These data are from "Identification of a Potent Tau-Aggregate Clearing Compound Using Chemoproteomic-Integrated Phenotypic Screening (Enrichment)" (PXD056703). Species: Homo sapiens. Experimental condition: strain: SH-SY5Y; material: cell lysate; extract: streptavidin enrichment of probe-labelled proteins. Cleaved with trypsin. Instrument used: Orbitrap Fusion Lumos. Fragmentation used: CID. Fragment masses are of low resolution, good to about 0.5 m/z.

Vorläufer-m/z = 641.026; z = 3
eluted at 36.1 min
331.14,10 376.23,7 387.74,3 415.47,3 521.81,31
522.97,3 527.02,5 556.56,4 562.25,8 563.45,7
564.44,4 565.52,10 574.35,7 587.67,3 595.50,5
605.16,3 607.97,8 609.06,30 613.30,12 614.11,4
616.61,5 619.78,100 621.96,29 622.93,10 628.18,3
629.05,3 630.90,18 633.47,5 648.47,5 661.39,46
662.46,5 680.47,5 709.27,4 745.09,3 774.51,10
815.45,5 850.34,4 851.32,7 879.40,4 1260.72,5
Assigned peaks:
376.23: y1 +K(+229.16)
661.39: y4 +PST
331.14: y4(2+)
774.51: y5 +L
387.74: y5(2+)
521.81: y10(3+)
574.35: b9(2+)
1260.72: b10 +L
630.90: b10(2+)
565.52: b9-H2O(2+)
621.96: b10-H2O(2+)
662.46: y4 13C
Likeliest peptide: TGNSEK(+229.16)ETALPSTK(+229.16)
Probability: 75%